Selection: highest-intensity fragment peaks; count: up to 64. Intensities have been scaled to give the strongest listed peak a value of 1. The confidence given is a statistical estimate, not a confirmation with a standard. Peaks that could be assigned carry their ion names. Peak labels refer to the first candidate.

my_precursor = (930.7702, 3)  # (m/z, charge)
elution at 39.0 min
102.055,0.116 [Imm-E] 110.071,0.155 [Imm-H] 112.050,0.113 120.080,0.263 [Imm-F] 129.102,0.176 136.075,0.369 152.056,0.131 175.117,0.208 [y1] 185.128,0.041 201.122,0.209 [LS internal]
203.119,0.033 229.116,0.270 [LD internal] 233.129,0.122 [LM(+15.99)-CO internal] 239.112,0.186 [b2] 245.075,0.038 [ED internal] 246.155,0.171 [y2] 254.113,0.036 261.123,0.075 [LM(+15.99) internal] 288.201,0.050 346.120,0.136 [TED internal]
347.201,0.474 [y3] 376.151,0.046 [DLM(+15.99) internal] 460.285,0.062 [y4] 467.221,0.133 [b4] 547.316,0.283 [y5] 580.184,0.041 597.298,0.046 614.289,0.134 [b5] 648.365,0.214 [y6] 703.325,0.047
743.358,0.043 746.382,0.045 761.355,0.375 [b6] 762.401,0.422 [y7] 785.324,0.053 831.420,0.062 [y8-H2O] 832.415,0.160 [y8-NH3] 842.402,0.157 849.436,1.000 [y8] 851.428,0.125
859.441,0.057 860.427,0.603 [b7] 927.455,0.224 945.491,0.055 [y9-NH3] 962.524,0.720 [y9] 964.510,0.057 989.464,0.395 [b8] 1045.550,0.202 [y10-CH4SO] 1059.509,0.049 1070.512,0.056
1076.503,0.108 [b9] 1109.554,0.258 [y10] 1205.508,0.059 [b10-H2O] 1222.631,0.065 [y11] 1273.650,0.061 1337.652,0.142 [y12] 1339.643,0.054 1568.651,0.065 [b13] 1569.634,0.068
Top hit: HTLDFFVESM(+15.99)TEDLM(+15.99)LSNTSITAR (0.99)
Error: -0.0 ppm; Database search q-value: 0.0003; Neutral mass: 2789.289 Da; Order not shown by the fragments: H1-T2, L3-D4, M10-E12

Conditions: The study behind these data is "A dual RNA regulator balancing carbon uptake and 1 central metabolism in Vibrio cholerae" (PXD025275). Taxonomy: Vibrio cholerae O1 biovar El Tor str. N16961. Co-immunoprecipitation proteomics to identify proteins binding the small protein VcdP in Vibrio cholerae. Wild-type cells carrying an empty vector control or a SPA-tagged VcdP over-expression plasmid were pulled down with anti-FLAG antibody, in three replicates each. Conditions of this sample: material: cell lysate immunoprecipitate; genotype: wild type with empty vector control; treatment: anti-FLAG pull-down; medium: LB; time: mid-log phase. Proteins were cut into peptides with trypsin. Instrument: Q Exactive Plus; fragmentation: HCD.